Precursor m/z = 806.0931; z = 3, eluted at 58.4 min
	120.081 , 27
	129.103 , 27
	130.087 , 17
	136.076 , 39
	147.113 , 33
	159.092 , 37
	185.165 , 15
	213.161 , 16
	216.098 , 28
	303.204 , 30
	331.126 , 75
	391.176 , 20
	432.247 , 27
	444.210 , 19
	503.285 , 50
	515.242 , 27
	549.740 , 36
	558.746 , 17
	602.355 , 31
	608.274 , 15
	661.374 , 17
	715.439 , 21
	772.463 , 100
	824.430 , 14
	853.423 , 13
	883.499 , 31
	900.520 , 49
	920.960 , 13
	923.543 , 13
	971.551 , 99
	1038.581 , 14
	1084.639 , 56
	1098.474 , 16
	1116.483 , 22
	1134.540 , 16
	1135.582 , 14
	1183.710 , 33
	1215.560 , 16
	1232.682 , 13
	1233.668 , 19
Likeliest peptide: TNDLAGDGTTTSVVLAQGLVAEGVK, high, 99%
PTMs: none | Molecular formula: C102H174N28O39 | Precursor error: +3.4 ppm | Cleavages seen: 15 of 24 | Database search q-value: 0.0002 | Measured neutral mass: 2415.257 Da | Order not shown by the fragments: T1-N2, G6-V13, G23-V24
Peaks accounted for:
	120.081 , 27 [none]
	129.103 , 27 [y1-H2O]
	130.087 , 17 [y1-NH3]
	136.076 , 39 [none]
	147.113 , 33 [y1]
	159.092 , 37 [none]
	185.165 , 15 [internal-VL-CO]
	213.161 , 16 [internal-VL]
	216.098 , 28 [b2]
	303.204 , 30 [y3]
	331.126 , 75 [b3]
	391.176 , 20 [none]
	432.247 , 27 [y4]
	444.210 , 19 [b4]
	503.285 , 50 [y5]
	515.242 , 27 [b5]
	549.740 , 36 [none]
	558.746 , 17 [none]
	602.355 , 31 [y6]
	608.274 , 15 [none]
	661.374 , 17 [none]
	715.439 , 21 [y7]
	772.463 , 100 [y8]
	824.430 , 14 [none]
	853.423 , 13 [none]
	883.499 , 31 [y9-NH3]
	900.520 , 49 [y9]
	920.960 , 13 [none]
	923.543 , 13 [none]
	971.551 , 99 [y10]
	1038.581 , 14 [none]
	1084.639 , 56 [y11]
	1098.474 , 16 [none]
	1116.483 , 22 [b12-H2O]
	1134.540 , 16 [none]
	1135.582 , 14 [none]
	1183.710 , 33 [y12]
	1215.560 , 16 [b13-H2O]
	1232.682 , 13 [none]
	1233.668 , 19 [none]

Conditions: Enzymatic digestion was performed using trypsin. The fragmentation method was HCD.